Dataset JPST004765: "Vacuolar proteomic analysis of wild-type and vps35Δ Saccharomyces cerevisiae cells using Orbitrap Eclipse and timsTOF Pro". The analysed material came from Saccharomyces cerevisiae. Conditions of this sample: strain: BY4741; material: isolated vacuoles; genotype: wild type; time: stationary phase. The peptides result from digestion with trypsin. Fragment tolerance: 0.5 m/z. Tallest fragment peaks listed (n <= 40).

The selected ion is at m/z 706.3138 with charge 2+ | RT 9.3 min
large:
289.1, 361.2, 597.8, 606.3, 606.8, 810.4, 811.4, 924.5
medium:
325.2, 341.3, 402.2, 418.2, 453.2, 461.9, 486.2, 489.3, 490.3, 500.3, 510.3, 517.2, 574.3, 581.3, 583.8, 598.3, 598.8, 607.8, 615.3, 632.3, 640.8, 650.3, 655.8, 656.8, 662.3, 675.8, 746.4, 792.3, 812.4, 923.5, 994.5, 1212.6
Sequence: TVC[Carbamidomethyl]GAIDNADM[Oxidation]TK, probability 99%
PTMs: carbamidomethylation on C3 and oxidation on M11
Backbone bonds with an ion: 8 of 12
Source protein: Glutamine synthetase (GLN1, P32288)
Protein's organism: Saccharomyces cerevisiae
Observed mass: 1410.613 Da
Order taken from the database: D7-N8, D10-K13
Peaks accounted for: 361.2 b_3 | 418.2 b_4 | 453.2 y_8-H2O(2+) | 489.3 b_5 | 510.3 y_4 | 517.2 y_10-H2O(2+) | 574.3 a_6 | 581.3 y_5 | 606.3 y_11(2+) | 655.8 y_12(2+) | 792.3 y_7-H2O | 810.4 y_7 | 811.4 y_7 isotope | 923.5 y_8 | 994.5 y_9